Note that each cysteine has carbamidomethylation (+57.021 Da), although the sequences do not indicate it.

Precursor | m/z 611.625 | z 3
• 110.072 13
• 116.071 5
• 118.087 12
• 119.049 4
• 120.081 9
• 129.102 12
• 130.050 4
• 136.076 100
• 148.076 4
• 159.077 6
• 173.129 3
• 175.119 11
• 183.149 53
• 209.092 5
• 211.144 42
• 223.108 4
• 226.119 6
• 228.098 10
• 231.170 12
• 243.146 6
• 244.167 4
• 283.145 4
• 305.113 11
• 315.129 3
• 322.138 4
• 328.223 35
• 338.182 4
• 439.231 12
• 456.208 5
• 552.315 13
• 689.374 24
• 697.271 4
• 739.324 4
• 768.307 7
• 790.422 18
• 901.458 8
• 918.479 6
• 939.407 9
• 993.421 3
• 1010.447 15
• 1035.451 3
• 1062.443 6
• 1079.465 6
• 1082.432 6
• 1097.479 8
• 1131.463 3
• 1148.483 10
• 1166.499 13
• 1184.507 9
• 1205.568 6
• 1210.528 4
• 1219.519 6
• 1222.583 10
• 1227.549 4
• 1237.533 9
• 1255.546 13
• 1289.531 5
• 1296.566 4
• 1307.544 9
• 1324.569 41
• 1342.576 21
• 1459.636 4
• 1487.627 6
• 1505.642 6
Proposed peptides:
  NKDNHCGIASSASYPLV | very high, 98%
From protein: Cathepsin L-like (LOC113506377, A0A7E5WWZ6)
Position in protein: 325-341
Protein's organism: Trichoplusia ni
Measured neutral mass: 1831.853 Da
Annotation: 110.072 (imm(H)), 118.087 (y1), 136.076 (imm(Y)), 159.077 (int AS), 183.149 (int PL-CO), 211.144 (int PL), 226.119 (b2-NH3), 228.098 (b4-NH3++), 231.170 (y2), 243.146 (b2), 322.138 (int ASY), 328.223 (y3), 939.407 (b8), 993.421 (b9-NH3), 1010.447 (b9), 1079.465 (b10-H2O), 1097.479 (b10), 1166.499 (b11-H2O), 1184.507 (b11), 1227.549 (a12), 1237.533 (b12-H2O), 1255.546 (b12), 1324.569 (b13-H2O), 1342.576 (b13), 1487.627 (b14-H2O), 1505.642 (b14)

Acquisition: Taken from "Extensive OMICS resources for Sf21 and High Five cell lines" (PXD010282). Species listed for the study: Spodoptera frugiperda and Trichoplusia ni. Recorded for this sample: strain: Sf21; material: cells; extract: tryptic peptides, high pH reversed-phase prefractionated; method: MaxQuant Andromeda peak list, HCD FTMS. Cleavage enzyme: trypsin. Processing: isotope clusters collapsed and converted to charge 1; other peaks left as measured.